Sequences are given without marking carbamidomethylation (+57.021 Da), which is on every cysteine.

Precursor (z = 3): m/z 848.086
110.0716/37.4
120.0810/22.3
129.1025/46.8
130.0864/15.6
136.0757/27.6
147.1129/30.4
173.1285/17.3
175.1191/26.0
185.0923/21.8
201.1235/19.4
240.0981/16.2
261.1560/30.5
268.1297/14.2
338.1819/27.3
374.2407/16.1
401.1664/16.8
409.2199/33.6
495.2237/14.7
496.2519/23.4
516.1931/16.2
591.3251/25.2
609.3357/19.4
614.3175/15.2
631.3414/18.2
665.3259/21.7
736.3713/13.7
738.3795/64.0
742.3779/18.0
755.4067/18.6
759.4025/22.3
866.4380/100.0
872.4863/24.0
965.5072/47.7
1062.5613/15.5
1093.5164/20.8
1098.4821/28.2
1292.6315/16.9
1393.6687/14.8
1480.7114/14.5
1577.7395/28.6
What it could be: {"SLHASLEQVPSTDDW[+3.9949]LQQELNK": "90%"}
Mods: oxidation to kynurenine on W15
Calculated monoisotopic mass: 2541.2347 Da
Observed mass: 2541.236 Da
Residues whose order the peaks leave open: S1-L2, T12-W15, Q18-E19
Ion assignments:
147.1129 → y_1
261.1560 → y_2
374.2407 → y_3
631.3414 → y_5
759.4025 → y_6
872.4863 → y_7
1393.6687 → y_11
1577.7395 → y_13
201.1235 → b_2
338.1819 → b_3
409.2199 → b_4
496.2519 → b_5
609.3357 → b_6
738.3795 → b_7
866.4380 → b_8
965.5072 → b_9
1062.5613 → b_10
129.1025 → y_1-H2O
130.0864 → y_1-NH3
614.3175 → y_5-NH3
742.3779 → y_6-NH3
591.3251 → b_6-H2O
173.1285 → a_2
185.0923 → PS internal
401.1664 → PSTD internal
516.1931 → PSTDD internal
110.0716 → H immonium

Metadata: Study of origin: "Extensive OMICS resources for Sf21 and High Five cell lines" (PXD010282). The study's record names Spodoptera frugiperda and Trichoplusia ni. Experimental condition: strain: Sf21; material: cells; extract: tryptic peptides, high pH reversed-phase prefractionated; method: MaxQuant Andromeda peak list, HCD FTMS. For digestion, trypsin was used. Fragments with a clear isotope pattern were recalculated as singly charged ions.